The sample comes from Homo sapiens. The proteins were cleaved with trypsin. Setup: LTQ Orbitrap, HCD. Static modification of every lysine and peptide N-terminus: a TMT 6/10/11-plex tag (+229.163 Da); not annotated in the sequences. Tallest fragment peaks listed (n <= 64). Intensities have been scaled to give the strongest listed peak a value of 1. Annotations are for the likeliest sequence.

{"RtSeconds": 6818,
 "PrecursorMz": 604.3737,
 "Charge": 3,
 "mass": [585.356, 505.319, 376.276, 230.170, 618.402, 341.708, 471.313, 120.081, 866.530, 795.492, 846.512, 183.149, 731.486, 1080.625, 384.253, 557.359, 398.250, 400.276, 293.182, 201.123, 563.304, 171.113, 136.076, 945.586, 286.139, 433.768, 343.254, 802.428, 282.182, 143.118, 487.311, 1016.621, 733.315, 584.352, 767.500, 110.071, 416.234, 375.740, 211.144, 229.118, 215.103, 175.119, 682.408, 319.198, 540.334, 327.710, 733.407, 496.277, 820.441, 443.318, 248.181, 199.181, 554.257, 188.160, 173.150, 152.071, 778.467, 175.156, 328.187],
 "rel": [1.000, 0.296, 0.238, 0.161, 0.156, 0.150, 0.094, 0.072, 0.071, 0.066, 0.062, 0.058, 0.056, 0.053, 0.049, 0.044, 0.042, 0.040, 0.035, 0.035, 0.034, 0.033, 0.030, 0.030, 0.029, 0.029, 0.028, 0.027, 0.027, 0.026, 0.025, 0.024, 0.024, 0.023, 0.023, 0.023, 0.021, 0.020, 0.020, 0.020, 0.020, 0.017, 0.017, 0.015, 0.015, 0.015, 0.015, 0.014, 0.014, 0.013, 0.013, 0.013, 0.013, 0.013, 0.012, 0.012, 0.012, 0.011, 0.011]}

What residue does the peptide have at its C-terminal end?
Lysine, K.

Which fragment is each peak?
143.118 (int AV-CO), 171.113 (int AV), 183.149 (int PL-CO), 201.123 (int DL-CO), 211.144 (int PL), 215.103 (int VD), 229.118 (int DL), 230.170 (whole tag), 282.182 (int PLA), 286.139 (int AVD), 328.187 (int VDL), 343.254 (b1+), 376.276 (y1+), 400.276 (b2+), 443.318 (a3+), 471.313 (b3+), 487.311 (y2-H2O+), 496.277 (int PLAVD), 505.319 (y2+), 557.359 (a4+), 585.356 (b4+), 618.402 (y3+), 682.408 (b5+), 731.486 (y4+), 767.500 (a6+), 778.467 (b6-NH3+), 795.492 (b6+), 846.512 (y5+), 866.530 (b7+), 945.586 (y6+), 1016.621 (y7+), 1080.625 (b9+)

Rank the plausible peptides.
1) IGANPLAVDLLEK (99%)